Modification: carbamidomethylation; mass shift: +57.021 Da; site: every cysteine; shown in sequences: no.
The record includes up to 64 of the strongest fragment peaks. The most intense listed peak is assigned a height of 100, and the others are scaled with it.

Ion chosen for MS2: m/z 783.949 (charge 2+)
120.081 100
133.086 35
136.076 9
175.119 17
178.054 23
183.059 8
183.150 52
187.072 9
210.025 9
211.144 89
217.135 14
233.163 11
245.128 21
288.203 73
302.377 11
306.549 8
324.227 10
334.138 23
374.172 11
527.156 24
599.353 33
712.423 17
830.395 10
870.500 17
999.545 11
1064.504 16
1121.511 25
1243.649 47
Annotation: 120.081 immonium F, 175.119 y1, 183.150 a2, 211.144 b2, 245.128 int PF, 288.203 y2, 324.227 b3, 374.172 int PFE, 599.353 y5, 712.423 y6, 870.500 y8, 999.545 y9, 1243.649 y11
Peptide candidates:
1. LPLPFESAIPVDLR | 99%
Modified residues: none
Molecular formula: C74H119N17O20
Monoisotopic mass: 1565.8817 Da
Matched intensity: 68%
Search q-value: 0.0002
Neutral mass: 1565.883 Da

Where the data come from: The protease here was trypsin. MS used: Orbitrap Fusion. The software merged each recognised isotope cluster into one peak at charge 1.